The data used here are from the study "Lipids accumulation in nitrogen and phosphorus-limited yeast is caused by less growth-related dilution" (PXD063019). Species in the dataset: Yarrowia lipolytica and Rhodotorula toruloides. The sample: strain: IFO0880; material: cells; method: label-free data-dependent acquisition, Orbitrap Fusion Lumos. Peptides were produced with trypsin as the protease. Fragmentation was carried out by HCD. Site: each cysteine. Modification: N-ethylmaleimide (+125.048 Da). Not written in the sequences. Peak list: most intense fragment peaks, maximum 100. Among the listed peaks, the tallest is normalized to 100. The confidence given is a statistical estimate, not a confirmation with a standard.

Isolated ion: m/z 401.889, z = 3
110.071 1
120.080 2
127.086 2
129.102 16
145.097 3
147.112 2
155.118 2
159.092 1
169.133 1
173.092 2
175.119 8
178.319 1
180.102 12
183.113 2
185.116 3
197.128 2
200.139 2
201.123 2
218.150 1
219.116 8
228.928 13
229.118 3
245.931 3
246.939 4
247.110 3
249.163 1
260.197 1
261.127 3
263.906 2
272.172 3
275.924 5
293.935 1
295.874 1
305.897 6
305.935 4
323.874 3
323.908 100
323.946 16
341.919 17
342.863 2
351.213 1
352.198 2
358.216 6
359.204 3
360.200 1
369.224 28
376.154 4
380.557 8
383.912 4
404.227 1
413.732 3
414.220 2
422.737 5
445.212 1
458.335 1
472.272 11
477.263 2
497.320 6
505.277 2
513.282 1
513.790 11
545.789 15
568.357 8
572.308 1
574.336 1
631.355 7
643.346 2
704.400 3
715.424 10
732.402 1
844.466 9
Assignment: IM[Oxidation]VEFAKPPR
Estimated probability: 99%
Elemental formula: C55H90N14O14S; Explained intensity: 36%; Bond coverage: 9 of 9; Precursor neutral mass: 1202.645 Da; Residues whose order the peaks leave open: none
Fragment assignments:
ion	m/z
y1	175.119
y2	272.172
y3	369.224
y3++	185.116
y4	497.320
y4++	249.163
y5	568.357
y6	715.424
y6++	358.216
y7	844.466
y7++	422.737
y8++	472.272
y9++	545.789
b2	261.127
y3-H2O	351.213
y3-NH3	352.198
y7-H2O++	413.732
y7-NH3++	414.220
y9-CH4SO++	513.790
b2-CH4SO	197.128
b5-CH4SO	572.308
b6-CH4SO	643.346
prec-CH4SO+++	380.557
int M[Oxidation]VE	376.154
imm(F)	120.080